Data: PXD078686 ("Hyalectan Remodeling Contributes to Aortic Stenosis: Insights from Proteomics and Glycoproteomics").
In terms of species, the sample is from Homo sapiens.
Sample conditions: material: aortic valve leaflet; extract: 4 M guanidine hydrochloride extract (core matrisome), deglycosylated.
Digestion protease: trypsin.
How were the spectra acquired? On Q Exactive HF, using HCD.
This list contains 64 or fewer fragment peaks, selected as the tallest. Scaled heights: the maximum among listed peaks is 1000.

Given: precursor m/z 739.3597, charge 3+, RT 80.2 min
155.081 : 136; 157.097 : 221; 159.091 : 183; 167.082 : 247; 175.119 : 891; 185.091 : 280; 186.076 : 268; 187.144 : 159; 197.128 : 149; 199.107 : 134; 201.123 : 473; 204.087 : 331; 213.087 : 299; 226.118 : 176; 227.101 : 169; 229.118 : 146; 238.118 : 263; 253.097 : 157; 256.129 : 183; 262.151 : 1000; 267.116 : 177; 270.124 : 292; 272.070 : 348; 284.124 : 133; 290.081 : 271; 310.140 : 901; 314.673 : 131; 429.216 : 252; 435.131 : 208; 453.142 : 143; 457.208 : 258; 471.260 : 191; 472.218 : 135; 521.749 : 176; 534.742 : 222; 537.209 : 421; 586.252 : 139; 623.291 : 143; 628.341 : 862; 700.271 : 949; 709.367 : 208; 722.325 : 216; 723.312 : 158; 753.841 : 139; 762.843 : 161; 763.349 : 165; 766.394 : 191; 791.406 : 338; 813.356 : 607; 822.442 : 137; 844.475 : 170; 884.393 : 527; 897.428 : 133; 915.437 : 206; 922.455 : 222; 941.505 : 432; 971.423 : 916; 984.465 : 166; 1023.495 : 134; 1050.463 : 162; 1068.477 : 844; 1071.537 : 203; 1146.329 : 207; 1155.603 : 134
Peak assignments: 175.12 = y1+ +R, 709.37 = y5+, 822.44 = y6+ +I, 1155.60 = y9+ +SFV, 915.44 = y15++, 270.12 = b2-H2O+, 159.09 = immonium W
Peptide matches:
#1 WTVPEGEFDSFVIQYKDR, probable, 90%
Mods: none | Formula: C103H146N24O31 | Monoisotopic mass: 2215.0586 Da | Precursor mass error: -0.6 ppm | Explained intensity: 11% | Backbone bonds with an ion: 5 of 17 | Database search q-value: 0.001 | From protein: Tenascin-X (TNXB, P22105) | Residues: 1082-1099 | Protein's organism: Homo sapiens | Stretches of unproven order: W1-V3, P4-D9, S10-V12, Q14-D17